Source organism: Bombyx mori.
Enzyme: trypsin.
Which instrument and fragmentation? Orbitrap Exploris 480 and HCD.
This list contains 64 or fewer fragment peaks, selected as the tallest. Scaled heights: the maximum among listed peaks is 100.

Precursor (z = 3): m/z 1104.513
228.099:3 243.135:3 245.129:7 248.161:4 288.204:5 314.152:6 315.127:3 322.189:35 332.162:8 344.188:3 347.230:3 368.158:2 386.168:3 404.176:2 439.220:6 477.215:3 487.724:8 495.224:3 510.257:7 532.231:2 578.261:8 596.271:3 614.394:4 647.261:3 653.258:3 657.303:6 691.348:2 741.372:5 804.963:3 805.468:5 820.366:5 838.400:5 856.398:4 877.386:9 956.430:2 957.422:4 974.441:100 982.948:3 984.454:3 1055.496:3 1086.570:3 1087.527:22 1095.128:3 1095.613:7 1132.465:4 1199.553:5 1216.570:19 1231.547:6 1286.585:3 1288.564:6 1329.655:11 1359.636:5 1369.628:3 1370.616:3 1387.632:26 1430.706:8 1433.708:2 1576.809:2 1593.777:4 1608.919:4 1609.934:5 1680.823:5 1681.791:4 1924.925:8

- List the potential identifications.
  * TSGSAQDYGQHVGVPFSYTLELPGYGYDFR (confident)

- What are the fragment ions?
    322.189 y2 +FR
  657.303 y5 +GYD
  820.366 y6 +Y
  877.386 y7 +G
  974.441 y8 +P
  487.724 y8++
  1087.527 y9 +L
  1216.570 y10 +E
  1329.655 y11 +L
  1430.706 y12 +T
  1593.777 y13 +Y
  1924.925 y16 +PFS
  404.176 b5
  647.261 b7 +QD
  1132.465 b11
  1231.547 b12 +V
  1288.564 b13 +G
  1387.632 b14 +V
  956.430 y8-H2O
  957.422 y8-NH3
  1199.553 y10-NH3
  228.099 b3-H2O
  386.168 b5-H2O
  1369.628 b14-H2O
  1370.616 b14-NH3
  982.948 b19-H2O++
  1359.636 a14
  243.135 internal LE
  245.129 internal PF
  314.152 internal PFS-H2O
  332.162 internal PFS
  495.224 internal PFSY
  596.271 internal PFSYT
  653.258 internal PGYGYD

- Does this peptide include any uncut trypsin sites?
  None.

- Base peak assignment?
  You are looking at y8 at m/z 974.441, which corresponds to the last 8 residues (PGYGYDFR), charge 1+.

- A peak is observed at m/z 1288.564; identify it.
  Ion: b13. m/z: 1288.564. Corresponds to the first 13 residues (TSGSAQDYGQHVG), charge 1+.